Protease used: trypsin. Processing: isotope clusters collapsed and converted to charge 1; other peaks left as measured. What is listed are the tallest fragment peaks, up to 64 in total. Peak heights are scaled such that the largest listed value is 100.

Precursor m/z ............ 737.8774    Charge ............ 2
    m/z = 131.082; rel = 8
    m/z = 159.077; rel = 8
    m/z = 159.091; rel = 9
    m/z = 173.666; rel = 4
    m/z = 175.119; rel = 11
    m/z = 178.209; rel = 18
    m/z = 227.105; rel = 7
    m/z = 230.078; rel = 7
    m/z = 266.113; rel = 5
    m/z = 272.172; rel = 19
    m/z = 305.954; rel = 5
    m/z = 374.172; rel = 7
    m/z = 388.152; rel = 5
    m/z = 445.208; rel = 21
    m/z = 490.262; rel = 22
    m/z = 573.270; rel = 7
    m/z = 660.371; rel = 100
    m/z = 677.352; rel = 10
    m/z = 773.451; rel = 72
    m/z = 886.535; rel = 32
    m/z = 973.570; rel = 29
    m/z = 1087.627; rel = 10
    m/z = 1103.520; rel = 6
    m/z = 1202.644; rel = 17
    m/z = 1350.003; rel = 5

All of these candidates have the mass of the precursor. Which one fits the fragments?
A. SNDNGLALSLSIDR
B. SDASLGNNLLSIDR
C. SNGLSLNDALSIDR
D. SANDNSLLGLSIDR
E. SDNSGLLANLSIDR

D, namely SANDNSLLGLSIDR. How many b and y ions does each candidate match? 2 for A, 2 for B, 2 for C, 10 for D and 2 for E.

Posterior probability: 99%
Annotated peaks:
660.371	y6
773.451	y7
886.535	y8
973.570	y9
490.262	y4
1202.644	y11
175.119	y1
1087.627	y10
159.077	b2
131.082	a2
230.078	int ND
388.152	b4